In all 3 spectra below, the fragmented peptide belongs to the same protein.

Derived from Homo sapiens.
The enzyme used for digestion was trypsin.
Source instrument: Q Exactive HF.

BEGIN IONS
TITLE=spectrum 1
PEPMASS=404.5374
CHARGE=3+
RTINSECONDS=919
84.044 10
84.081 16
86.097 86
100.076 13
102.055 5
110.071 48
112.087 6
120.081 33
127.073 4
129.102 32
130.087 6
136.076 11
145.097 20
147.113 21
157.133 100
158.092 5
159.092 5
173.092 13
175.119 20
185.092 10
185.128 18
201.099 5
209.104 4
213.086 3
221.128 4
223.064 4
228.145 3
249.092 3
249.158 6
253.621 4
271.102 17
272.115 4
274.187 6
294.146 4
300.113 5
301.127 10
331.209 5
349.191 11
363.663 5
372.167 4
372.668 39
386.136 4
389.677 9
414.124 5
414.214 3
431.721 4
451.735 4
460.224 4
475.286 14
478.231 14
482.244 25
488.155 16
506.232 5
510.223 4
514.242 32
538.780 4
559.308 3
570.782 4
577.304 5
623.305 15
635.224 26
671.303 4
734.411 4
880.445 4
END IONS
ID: AIM(+15.99)EKLEM(+15.99)SK
Confidence: 0.99
Competing matches: none close
Fragment assignments: 84.04 -> imm. E-H2O, 84.08 -> imm. K-NH3, 86.10 -> imm. L/I, 102.06 -> imm. E, 129.10 -> y1-H2O, 130.09 -> y1-NH3, 147.11 -> y1, 157.13 -> a2, 185.13 -> b2, 431.72 -> y7-H2O++, 482.24 -> y8-CH4SO++, 510.22 -> y4, 514.24 -> y8++, 559.31 -> y5-CH4SO, 570.78 -> y9++, 623.31 -> y5, 880.45 -> y7

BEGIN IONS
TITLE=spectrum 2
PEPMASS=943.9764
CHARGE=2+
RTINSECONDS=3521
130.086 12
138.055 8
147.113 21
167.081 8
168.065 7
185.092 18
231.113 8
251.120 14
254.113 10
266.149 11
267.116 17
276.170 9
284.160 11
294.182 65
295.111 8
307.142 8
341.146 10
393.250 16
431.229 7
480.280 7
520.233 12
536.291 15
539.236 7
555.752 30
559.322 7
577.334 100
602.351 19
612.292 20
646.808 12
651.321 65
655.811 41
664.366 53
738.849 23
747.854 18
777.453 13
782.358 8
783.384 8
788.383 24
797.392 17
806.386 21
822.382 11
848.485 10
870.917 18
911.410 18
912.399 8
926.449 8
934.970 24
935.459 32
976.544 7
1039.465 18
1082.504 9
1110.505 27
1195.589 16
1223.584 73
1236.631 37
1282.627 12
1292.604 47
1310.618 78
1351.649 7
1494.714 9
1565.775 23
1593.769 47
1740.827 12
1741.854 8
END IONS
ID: HRLEDMEQALSPSVFK
Confidence: 0.98
Competing matches: none close
Fragment assignments: 130.09 -> y1-NH3, 147.11 -> y1, 167.08 -> int. SP-H2O, 185.09 -> int. SP, 266.15 -> int. PSV-H2O, 276.17 -> y2-H2O, 284.16 -> int. PSV, 294.18 -> y2, 393.25 -> y3, 431.23 -> int. PSVF, 480.28 -> y4, 520.23 -> b8++, 536.29 -> b4, 555.75 -> b9++, 559.32 -> y5-H2O, 577.33 -> y5, 612.29 -> b10++, 646.81 -> b11-H2O++, 651.32 -> b5, 655.81 -> b11++, 664.37 -> y6, 738.85 -> b13-H2O++, 747.85 -> b13++, 777.45 -> y7, 782.36 -> b6, 788.38 -> b14-H2O++, 797.39 -> b14++, 848.49 -> y8, 870.92 -> b15++, 911.41 -> b7, 934.97 -> precursor-H2O++, 935.46 -> precursor-NH3++, 976.54 -> y9, 1039.47 -> b8, 1082.50 -> a9, 1110.51 -> b9, 1195.59 -> a10, 1223.58 -> b10, 1236.63 -> y11, 1282.63 -> a11, 1292.60 -> b11-H2O, 1310.62 -> b11, 1351.65 -> y12, 1494.71 -> b13, 1565.78 -> a14, 1593.77 -> b14, 1740.83 -> b15

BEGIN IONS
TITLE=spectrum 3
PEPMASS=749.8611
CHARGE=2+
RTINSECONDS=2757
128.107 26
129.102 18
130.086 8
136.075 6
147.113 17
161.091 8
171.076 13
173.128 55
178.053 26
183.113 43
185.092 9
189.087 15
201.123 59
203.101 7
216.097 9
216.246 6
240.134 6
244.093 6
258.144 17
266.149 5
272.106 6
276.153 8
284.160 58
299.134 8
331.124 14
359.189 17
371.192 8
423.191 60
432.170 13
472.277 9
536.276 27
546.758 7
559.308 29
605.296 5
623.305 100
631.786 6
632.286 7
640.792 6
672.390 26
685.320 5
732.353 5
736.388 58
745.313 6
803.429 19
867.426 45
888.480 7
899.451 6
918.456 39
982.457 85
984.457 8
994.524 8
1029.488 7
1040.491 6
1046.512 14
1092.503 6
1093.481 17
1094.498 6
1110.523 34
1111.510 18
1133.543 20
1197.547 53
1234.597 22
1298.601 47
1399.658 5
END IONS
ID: VTTSQDMLSIM(+15.99)EK
Confidence: 0.99
Competing matches: none close
Fragment assignments: 129.10 -> y1-H2O, 130.09 -> y1-NH3, 147.11 -> y1, 161.09 -> int. TS-CO, 171.08 -> int. TS-H2O, 173.13 -> a2, 183.11 -> b2-H2O, 185.09 -> int. TT-H2O, 189.09 -> int. TS, 201.12 -> b2, 203.10 -> int. TT, 216.10 -> int. SQ, 244.09 -> int. QD, 258.14 -> y2-H2O, 276.15 -> y2, 284.16 -> b3-H2O, 331.12 -> int. SQD, 359.19 -> y3-CH4SO, 371.19 -> b4-H2O, 423.19 -> y3, 432.17 -> int. TSQD, 472.28 -> y4-CH4SO, 536.28 -> y4, 546.76 -> y9-H2O++, 559.31 -> y5-CH4SO, 605.30 -> y5-H2O, 623.31 -> y5, 632.29 -> b6, 640.79 -> y11-H2O++, 672.39 -> y6-CH4SO, 736.39 -> y6, 745.31 -> b7-H2O, 803.43 -> y7-CH4SO, 867.43 -> y7, 918.46 -> y8-CH4SO, 982.46 -> y8, 1046.51 -> y9-CH4SO, 1092.50 -> y9-H2O, 1093.48 -> y9-NH3, 1110.52 -> y9, 1133.54 -> y10-CH4SO, 1197.55 -> y10, 1234.60 -> y11-CH4SO, 1298.60 -> y11, 1399.66 -> y12

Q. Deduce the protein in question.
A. Plasma protease C1 inhibitor (SERPING1, P05155).

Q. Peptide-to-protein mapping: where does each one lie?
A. HRLEDMEQALSPSVFK (365-380), AIMEKLEMSK (381-390), VTTSQDMLSIMEK (403-415).

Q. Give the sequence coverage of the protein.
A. Coverage by residue: 39 of 500 (8%).